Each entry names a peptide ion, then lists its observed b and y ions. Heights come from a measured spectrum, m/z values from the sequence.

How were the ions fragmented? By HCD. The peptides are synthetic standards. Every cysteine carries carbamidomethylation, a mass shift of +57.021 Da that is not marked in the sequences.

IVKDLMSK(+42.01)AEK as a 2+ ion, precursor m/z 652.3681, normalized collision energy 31
> 147.113 1899 y1
> 213.160 2100 b2
> 276.155 500 y2
> 347.193 700 y3
> 456.282 1100 b4
> 517.298 700 y4
> 546.292 10000 y9++
> 569.366 200 b5
> 595.826 2100 y10++
> 604.330 2100 y5
> 735.371 2600 y6
> 848.455 3201 y7
> 963.482 7998 y8
> 1091.577 8999 y9
> 1190.645 500 y10

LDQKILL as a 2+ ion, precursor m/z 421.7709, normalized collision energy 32
> 132.102 4800 y1
> 229.118 2900 b2
> 245.186 2300 y2
> 299.682 400 b5++
> 357.177 1400 b3
> 485.272 10000 b4
> 486.365 1600 y4
> 598.356 8301 b5
> 614.424 1000 y5
> 711.440 1400 b6
> 729.451 1801 y6

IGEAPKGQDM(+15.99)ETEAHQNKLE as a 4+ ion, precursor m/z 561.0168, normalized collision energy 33
> 148.060 10000 y1
> 171.113 8716 b2
> 261.145 6411 y2
> 300.155 2435 b3
> 371.193 1666 b4
> 384.704 2563 y6++
> 389.239 1154 y3
> 420.222 3333 y7++
> 484.743 897 y8++
> 503.282 1923 y4
> 530.235 513 y13+++
> 535.267 2051 y9++
> 591.941 1282 y15+++
> 599.789 1025 y10++
> 618.276 1538 b17+++
> 624.292 9102 y16+++
> 631.341 1794 y5
> 647.971 4744 y17+++
> 660.974 2179 b18+++
> 673.306 1923 y11++
> 690.985 1282 y18+++
> 709.992 9102 y19+++
> 768.400 2949 y6
> 805.859 2307 b15++
> 823.360 2820 y14++
> 839.437 1923 y7
> 887.407 769 y15++
> 935.934 1923 y16++
> 968.480 1410 y8
> 1069.527 1025 y9
> 1198.570 385 y10

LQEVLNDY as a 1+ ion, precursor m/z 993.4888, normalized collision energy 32
> 182.081 200 y1
> 242.150 7002 b2
> 297.108 600 y2
> 371.193 10000 b3
> 411.151 600 y3
> 470.261 3301 b4
> 524.235 300 y4
> 583.345 400 b5
> 623.304 100 y5
> 812.415 100 b7

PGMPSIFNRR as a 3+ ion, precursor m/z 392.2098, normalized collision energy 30
> 155.081 2300 b2
> 175.119 800 y1
> 286.122 200 b3
> 296.669 100 y4++
> 353.211 100 y5++
> 396.727 500 y6++
> 445.254 7500 y7++
> 510.774 1500 y8++
> 539.285 10000 y9++
> 592.331 200 y4
> 792.448 200 y6
> 889.500 500 y7

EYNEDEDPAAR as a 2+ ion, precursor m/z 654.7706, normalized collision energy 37
> 175.119 1200 y1
> 246.156 600 y2
> 293.113 300 b2
> 317.193 300 y3
> 414.246 10000 y4
> 529.273 600 y5
> 658.315 1000 y6
> 773.342 1400 y7
> 902.385 600 y8
> 1016.428 800 y9

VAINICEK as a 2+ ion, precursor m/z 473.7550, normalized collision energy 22
> 147.113 300 y1
> 171.113 5400 b2
> 276.155 200 y2
> 284.197 900 b3
> 388.702 3899 y6++
> 398.240 500 b4
> 424.221 500 y7++
> 436.186 1300 y3
> 511.324 200 b5
> 549.270 1500 y4
> 663.313 6299 y5
> 776.397 10000 y6
> 847.434 4199 y7

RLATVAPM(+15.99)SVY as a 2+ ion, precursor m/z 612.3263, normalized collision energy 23
> 182.081 700 y1
> 281.150 600 y2
> 341.230 100 b3
> 355.221 400 b7++
> 368.182 300 y3
> 428.739 1600 b8++
> 442.277 100 b4
> 472.255 2300 b9++
> 521.789 1000 b10++
> 541.346 1801 b5
> 612.270 3401 y5
> 612.383 10000 b6
> 683.307 700 y6
> 856.471 1400 b8
> 943.503 1899 b9
> 1042.571 800 b10

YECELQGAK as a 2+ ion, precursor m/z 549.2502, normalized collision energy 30
> 147.113 600 y1
> 218.150 200 y2
> 275.171 1801 y3
> 293.113 2700 b2
> 403.230 700 y4
> 453.144 500 b3
> 467.719 200 y8++
> 516.314 1600 y5
> 582.186 200 b4
> 645.357 2100 y6
> 695.271 100 b5
> 805.387 10000 y7
> 934.430 3201 y8

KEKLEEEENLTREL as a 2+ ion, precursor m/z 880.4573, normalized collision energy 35
> 258.145 3279 b2
> 386.240 3279 b3
> 417.246 1803 y3
> 499.324 2132 b4
> 518.293 3114 y4
> 621.814 492 b10++
> 628.366 1803 b5
> 631.377 1968 y5
> 745.420 4263 y6
> 750.389 656 b12++
> 751.888 6393 y12++
> 757.409 1148 b6
> 814.910 1148 b13++
> 816.410 1312 y13++
> 874.463 4920 y7
> 886.452 820 b7
> 1003.505 5741 y8
> 1015.494 328 b8
> 1129.537 492 b9
> 1132.548 7378 y9
> 1242.621 492 b10
> 1261.591 10000 y10
> 1374.675 6229 y11
> 1502.770 1148 y12

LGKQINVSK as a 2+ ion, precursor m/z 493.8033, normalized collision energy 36
> 147.113 6089 y1
> 171.113 870 b2
> 234.145 10000 y2
> 299.208 1305 b3
> 333.213 2174 y3
> 408.751 2610 y7++
> 427.266 5654 b4
> 437.261 5654 y8++
> 447.256 4783 y4
> 540.350 870 b5
> 560.340 7393 y5
> 654.393 2174 b6
> 688.399 8262 y6
> 816.494 1740 y7
> 873.515 5654 y8

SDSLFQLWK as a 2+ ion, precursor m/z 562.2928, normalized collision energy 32
> 147.113 2900 y1
> 203.066 7100 b2
> 290.098 4299 b3
> 333.192 5098 y2
> 361.205 300 y5++
> 403.182 500 b4
> 417.747 200 y6++
> 446.276 2900 y3
> 550.251 200 b5
> 574.335 2400 y4
> 678.309 100 b6
> 721.403 10000 y5
> 791.393 200 b7
> 834.487 2400 y6
> 921.519 5801 y7
> 1036.546 600 y8

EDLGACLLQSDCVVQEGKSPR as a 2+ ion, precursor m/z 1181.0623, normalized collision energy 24
> 175.119 968 y1
> 272.172 2581 y2
> 359.204 3547 y3
> 486.219 968 b5
> 487.299 645 y4
> 544.320 3225 y5
> 646.250 1290 b6
> 673.363 2258 y6
> 759.334 2903 b7
> 801.421 3547 y7
> 858.441 645 y15++
> 872.418 2581 b8
> 900.490 1936 y8
> 938.456 2258 y16++
> 973.975 1290 y17++
> 999.558 645 y9
> 1000.477 1936 b9
> 1002.485 1936 y18++
> 1059.028 10000 y19++
> 1087.509 645 b10
> 1116.541 1290 y20++
> 1159.589 3872 y10
> 1202.536 1613 b11
> 1274.616 1936 y11
> 1361.648 4839 y12
> 1461.635 645 b13
> 1489.706 4839 y13
> 1560.703 968 b14
> 1602.790 2258 y14
> 1715.875 645 y15
> 1817.804 645 b16
> 1875.905 645 y16